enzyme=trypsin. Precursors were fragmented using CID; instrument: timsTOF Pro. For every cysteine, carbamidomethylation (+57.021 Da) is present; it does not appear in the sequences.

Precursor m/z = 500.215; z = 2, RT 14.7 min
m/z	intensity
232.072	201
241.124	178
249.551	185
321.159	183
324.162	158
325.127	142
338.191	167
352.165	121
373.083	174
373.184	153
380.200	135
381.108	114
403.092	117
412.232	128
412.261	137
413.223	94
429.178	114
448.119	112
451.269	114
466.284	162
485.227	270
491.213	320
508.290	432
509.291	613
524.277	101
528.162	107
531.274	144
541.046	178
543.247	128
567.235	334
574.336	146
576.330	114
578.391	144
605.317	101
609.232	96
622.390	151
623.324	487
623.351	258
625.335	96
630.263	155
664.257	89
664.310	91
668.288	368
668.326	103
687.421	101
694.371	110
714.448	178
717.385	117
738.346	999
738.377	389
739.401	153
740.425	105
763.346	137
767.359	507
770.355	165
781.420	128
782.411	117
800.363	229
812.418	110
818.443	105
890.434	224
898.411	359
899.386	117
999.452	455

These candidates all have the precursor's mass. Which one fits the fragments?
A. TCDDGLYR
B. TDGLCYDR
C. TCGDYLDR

A

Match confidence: probable
Marked peaks:
321.159  y2-NH3
451.269  y3
491.213  precursor-H2O^2
508.290  y4
623.324  y5
738.346  y6